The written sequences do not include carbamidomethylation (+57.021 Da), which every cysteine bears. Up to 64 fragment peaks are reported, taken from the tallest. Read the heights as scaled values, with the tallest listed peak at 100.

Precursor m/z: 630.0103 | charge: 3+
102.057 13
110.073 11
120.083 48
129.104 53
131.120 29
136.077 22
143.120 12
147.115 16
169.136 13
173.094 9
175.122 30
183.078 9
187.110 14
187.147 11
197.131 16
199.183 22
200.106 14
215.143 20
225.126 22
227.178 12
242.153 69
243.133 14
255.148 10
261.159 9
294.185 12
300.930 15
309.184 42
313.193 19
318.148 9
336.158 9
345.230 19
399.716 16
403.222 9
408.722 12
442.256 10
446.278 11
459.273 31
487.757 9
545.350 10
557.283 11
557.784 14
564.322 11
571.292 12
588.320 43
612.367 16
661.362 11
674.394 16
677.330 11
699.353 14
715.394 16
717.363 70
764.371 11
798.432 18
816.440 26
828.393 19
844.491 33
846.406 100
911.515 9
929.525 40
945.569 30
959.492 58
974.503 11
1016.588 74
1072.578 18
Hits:
#1 LKEMNVTIIEEENGLR (0.99)
Mods: none | Chemical formula: C80H138N22O28S | Mass error: +16.9 ppm | Explained intensity: 40% | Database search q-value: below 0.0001 | Taxon: Carnobacterium divergens | Neutral mass: 1887.009 Da | Order taken from the database: L1-V6, G14-L15
Peak assignments: 102.057 = imm(E), 175.122 = y1, 345.230 = y3, 399.716 = b7-18(2+), 408.722 = b7(2+), 459.273 = y4, 571.292 = y5-17, 588.320 = y5, 699.353 = y6-18, 715.394 = b6, 717.363 = y6, 798.432 = b7-18, 816.440 = b7, 828.393 = y7-18, 846.406 = y7, 911.515 = b8-18, 929.525 = b8, 959.492 = y8, 1072.578 = y9

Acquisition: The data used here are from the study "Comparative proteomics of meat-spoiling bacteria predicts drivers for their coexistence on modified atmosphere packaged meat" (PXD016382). Recorded for this sample: material: bacterial cells; medium: meat simulation medium; time: exponential growth phase. The enzyme used for digestion was trypsin. MS2 spectra: HCD, acquired on Q Exactive HF-X.